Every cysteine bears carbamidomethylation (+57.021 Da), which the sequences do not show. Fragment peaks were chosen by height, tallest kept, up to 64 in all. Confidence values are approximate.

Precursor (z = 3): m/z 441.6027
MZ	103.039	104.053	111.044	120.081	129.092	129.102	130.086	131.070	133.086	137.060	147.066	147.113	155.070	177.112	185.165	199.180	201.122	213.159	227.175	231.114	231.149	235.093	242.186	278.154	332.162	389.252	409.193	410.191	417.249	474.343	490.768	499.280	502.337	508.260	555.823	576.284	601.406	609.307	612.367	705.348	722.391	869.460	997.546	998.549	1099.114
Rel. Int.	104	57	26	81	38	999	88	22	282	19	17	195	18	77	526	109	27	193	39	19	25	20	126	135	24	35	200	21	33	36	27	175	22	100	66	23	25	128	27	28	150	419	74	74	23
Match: VIIKFLTVMMK, probability 99%
Modifications: none; Formula: C63H111N13O13S2; Precursor error: -0.2 ppm; Matched intensity: 84%; Backbone bonds with an ion: 10 of 10; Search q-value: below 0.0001; Neutral mass: 1321.786 Da
Ions assigned:
129.102 → y1-H2O
185.165 → a2
869.460 → y7
409.193 → y3
147.113 → y1
213.159 → b2
499.280 → y8^2
722.391 → y6
278.154 → y2
609.307 → y5
242.186 → internal IK
199.180 → internal II-CO
508.260 → y4
130.086 → y1-NH3
120.081 → immonium F
998.549 → y8 isotope
997.546 → y8
555.823 → y9^2
104.053 → immonium M
227.175 → internal II
389.252 → internal IKF
490.768 → y8-NH3^2
612.367 → y10^2
201.122 → internal TV
601.406 → b5
332.162 → internal TVM
502.337 → internal IIKF
231.114 → internal VM

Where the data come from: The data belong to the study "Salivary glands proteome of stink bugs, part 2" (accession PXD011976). Material from Nezara viridula was analysed. Salivary gland proteomes of two phytophagous stink bugs, the invasive brown marmorated stink bug and the native southern green stink bug, were characterised by LC-MS/MS to compare salivary protein functions relevant to plant-insect interactions. This part of the dataset holds the southern green stink bug sample. Sample details: material: salivary glands; sex and stage: mature female; extract: soluble protein extract, trypsin digest. Digestion of the proteins employed trypsin. What were the spectra measured on? Q Exactive Plus.